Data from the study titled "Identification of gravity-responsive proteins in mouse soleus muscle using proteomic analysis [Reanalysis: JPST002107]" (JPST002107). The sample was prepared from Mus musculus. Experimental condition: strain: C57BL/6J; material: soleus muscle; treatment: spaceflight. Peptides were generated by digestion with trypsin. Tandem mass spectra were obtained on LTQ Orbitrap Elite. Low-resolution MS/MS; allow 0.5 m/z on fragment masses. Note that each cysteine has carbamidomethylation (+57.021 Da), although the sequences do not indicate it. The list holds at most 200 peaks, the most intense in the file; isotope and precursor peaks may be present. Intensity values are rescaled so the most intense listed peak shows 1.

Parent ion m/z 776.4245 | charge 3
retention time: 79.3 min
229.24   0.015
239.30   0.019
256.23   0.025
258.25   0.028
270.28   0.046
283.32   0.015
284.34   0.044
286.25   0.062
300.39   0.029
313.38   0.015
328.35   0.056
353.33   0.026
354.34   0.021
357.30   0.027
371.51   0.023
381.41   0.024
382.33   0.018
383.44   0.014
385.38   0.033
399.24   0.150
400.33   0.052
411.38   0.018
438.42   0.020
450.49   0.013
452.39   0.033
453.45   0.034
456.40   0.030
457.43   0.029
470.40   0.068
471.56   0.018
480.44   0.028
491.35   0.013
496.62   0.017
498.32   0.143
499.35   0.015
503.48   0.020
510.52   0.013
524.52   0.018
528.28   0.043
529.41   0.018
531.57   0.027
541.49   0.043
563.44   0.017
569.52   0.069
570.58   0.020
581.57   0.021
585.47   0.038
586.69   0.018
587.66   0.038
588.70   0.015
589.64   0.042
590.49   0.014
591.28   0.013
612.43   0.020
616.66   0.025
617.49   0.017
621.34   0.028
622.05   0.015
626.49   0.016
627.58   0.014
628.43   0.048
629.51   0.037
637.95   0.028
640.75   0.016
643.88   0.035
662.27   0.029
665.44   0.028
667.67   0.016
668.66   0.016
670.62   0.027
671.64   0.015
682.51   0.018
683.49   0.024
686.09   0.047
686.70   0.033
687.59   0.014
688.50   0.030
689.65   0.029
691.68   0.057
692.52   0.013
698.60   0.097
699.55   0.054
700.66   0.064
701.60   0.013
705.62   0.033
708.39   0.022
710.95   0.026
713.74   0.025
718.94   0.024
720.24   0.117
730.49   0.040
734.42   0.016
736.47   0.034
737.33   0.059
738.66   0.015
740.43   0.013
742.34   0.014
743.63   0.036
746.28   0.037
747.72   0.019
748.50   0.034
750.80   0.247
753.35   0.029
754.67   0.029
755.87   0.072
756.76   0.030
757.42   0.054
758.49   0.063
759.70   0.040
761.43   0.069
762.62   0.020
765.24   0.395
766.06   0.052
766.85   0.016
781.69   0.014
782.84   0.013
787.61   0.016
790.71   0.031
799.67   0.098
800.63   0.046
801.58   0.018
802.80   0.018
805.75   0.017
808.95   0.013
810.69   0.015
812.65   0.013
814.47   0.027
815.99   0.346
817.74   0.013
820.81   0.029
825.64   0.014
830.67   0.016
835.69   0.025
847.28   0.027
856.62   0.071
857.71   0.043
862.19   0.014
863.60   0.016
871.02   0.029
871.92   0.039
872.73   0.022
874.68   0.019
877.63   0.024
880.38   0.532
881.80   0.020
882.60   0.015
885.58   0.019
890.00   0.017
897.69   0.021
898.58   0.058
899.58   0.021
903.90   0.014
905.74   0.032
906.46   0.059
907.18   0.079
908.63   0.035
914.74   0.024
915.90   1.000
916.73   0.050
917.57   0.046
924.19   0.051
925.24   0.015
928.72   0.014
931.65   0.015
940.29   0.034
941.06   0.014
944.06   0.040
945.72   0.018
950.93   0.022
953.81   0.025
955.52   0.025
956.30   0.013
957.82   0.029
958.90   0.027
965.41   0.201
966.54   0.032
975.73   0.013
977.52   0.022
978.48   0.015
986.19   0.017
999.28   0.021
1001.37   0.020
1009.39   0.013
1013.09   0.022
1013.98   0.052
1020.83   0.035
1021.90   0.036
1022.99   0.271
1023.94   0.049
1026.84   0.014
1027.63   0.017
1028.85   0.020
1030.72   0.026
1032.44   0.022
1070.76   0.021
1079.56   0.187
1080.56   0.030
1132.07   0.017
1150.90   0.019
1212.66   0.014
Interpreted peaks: no ion series assigned
Plausible peptides: no peptide assigned
Measured neutral mass: 2326.252 Da